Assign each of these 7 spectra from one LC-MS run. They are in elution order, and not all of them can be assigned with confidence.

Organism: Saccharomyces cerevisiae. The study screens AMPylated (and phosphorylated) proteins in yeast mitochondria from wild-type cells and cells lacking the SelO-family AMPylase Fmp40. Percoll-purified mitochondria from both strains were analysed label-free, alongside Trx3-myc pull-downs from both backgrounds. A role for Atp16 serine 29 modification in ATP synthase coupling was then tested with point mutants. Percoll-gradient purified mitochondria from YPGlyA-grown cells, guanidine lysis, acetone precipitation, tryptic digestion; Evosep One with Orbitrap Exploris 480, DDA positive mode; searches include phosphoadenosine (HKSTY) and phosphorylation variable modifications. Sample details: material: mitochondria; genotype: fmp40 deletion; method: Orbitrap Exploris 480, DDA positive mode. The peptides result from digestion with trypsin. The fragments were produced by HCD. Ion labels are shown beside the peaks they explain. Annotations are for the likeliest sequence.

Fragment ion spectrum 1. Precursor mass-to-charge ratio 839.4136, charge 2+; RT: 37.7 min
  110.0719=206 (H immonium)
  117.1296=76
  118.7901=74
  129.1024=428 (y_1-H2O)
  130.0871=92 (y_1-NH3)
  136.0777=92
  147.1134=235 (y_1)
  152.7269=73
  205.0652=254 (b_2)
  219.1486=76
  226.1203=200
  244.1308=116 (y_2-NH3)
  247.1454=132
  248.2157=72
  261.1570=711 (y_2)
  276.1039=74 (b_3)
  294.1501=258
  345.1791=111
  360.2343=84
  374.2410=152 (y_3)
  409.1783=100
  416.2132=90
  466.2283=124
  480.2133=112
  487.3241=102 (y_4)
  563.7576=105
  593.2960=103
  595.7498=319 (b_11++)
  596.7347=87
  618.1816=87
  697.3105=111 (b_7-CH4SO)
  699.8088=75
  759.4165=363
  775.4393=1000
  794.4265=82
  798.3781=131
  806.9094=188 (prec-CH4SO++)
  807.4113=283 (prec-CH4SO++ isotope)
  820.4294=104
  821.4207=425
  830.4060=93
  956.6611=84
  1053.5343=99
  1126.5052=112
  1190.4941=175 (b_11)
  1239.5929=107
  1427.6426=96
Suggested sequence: M(+15.99)GASFNHTVNDLINK isolated at M+1, fairly confident
Modified residues: oxidation on M1; Explained intensity: 42%; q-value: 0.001

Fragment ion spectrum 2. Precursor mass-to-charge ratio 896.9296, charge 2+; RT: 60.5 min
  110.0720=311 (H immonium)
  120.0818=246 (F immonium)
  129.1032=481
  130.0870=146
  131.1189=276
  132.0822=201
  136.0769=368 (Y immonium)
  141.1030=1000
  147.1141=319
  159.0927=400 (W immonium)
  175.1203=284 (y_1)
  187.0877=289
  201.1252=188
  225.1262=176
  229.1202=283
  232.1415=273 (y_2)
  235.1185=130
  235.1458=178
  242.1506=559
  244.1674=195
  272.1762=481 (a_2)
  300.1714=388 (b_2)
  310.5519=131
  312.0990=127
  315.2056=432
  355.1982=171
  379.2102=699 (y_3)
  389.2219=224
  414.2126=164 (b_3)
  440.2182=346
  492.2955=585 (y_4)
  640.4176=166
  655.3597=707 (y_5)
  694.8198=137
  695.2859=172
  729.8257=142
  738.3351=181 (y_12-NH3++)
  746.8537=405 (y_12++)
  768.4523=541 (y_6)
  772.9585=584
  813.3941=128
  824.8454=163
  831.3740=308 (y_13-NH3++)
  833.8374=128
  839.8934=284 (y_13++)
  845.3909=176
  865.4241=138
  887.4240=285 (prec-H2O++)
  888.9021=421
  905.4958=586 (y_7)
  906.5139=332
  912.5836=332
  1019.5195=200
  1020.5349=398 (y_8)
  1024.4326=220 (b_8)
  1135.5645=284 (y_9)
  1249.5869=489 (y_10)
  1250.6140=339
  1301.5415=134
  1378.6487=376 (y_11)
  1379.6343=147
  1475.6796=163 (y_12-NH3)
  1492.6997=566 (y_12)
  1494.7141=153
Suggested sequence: LWNENDDHLYIFGR isolated at M+1, confident
Modified residues: none; Explained intensity: 50%; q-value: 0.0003

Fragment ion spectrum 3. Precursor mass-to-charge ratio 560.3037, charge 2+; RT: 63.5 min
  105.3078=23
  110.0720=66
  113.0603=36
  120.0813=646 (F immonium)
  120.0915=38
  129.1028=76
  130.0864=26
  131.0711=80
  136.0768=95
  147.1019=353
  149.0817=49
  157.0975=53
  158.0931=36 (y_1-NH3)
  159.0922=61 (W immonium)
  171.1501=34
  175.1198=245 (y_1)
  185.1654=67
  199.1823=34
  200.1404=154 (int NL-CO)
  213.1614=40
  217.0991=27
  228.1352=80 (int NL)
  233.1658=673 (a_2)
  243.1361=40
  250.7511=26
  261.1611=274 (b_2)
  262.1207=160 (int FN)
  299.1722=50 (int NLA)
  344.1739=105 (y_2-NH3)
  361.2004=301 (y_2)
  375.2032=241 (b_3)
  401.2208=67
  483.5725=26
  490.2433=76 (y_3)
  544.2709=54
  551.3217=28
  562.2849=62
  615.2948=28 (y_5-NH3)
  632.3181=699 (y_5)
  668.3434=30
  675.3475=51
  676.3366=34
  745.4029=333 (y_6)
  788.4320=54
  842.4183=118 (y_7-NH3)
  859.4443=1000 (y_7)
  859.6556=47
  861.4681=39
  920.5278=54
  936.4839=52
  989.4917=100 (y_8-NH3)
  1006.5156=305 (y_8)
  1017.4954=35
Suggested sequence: IFNLAAEWR, confident
Modified residues: none; Explained intensity: 76%; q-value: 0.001

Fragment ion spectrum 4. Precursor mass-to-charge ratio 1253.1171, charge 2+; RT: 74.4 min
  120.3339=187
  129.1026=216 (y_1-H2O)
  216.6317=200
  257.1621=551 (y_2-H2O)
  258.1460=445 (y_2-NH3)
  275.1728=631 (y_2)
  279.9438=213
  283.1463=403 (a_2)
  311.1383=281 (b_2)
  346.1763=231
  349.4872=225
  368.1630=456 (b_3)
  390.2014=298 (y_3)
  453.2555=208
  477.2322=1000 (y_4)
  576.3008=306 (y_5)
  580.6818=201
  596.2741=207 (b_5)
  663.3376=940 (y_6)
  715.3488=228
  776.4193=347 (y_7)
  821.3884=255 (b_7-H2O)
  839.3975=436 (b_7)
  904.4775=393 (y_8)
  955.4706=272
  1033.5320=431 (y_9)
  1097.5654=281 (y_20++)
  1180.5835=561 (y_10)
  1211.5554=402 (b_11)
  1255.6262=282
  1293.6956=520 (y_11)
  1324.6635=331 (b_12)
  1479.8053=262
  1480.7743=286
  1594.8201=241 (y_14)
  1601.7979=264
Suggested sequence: YFGLDKDADSVLFEQLSVSDQK isolated at M+1, confident
Modified residues: none; Explained intensity: 76%; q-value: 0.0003

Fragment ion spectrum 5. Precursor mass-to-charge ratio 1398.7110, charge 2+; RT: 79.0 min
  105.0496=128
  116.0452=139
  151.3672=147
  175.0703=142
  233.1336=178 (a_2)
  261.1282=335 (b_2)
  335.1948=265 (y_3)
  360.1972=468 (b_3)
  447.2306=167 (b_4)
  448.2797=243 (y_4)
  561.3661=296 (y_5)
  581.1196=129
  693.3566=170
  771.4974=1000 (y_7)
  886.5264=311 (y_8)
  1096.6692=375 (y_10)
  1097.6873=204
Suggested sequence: M(+15.99)IVSFVVDNSDSTSNSPIDPILLSTK isolated at M+1, fairly confident
Modified residues: oxidation on M1; Explained intensity: 77%; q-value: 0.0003

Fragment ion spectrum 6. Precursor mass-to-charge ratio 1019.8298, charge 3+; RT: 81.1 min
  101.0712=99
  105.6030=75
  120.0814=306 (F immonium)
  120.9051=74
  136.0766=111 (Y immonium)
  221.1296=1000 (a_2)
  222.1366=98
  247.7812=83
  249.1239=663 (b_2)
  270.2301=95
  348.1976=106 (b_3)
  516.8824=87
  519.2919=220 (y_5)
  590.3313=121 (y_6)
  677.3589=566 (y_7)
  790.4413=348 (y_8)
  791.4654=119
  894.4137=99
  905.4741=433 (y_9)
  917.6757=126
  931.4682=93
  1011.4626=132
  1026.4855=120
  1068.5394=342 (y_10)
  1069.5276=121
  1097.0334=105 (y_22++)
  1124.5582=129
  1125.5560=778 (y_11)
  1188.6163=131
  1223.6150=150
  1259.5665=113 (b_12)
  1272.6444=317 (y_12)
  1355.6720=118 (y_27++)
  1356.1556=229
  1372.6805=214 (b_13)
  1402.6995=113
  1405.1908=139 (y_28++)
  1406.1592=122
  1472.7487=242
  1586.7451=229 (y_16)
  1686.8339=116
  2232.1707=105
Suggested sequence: TFVGDLTMAHEGIVGGAEFGYDISAGSISR, fairly confident
Modified residues: none; Explained intensity: 69%; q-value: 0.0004

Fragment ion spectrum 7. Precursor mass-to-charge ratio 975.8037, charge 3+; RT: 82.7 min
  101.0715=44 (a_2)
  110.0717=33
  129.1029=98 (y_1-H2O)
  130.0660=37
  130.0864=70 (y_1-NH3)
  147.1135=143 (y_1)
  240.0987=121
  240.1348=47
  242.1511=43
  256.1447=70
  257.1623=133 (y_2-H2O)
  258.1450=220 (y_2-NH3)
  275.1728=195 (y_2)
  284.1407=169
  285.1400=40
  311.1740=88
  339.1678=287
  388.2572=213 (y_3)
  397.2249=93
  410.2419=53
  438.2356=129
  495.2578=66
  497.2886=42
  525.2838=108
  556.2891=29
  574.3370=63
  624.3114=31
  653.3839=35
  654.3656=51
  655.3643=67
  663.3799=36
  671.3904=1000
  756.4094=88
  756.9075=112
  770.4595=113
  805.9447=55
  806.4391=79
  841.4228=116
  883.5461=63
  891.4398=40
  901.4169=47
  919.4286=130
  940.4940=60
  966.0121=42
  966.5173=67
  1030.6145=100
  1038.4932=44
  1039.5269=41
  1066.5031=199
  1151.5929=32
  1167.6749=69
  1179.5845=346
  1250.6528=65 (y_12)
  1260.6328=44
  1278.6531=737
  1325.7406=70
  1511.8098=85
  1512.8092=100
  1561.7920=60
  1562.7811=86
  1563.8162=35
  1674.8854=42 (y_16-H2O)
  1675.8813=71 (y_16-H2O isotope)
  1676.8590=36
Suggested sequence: GADGNGMRSASNNTIVEATTDGSKMALQK isolated at M+1, tentative; GADGN(+0.98)GMRSASNNTIVEATTDGSKMALQK, doubtful
Deamidation and a 13C precursor both add about 1 Da.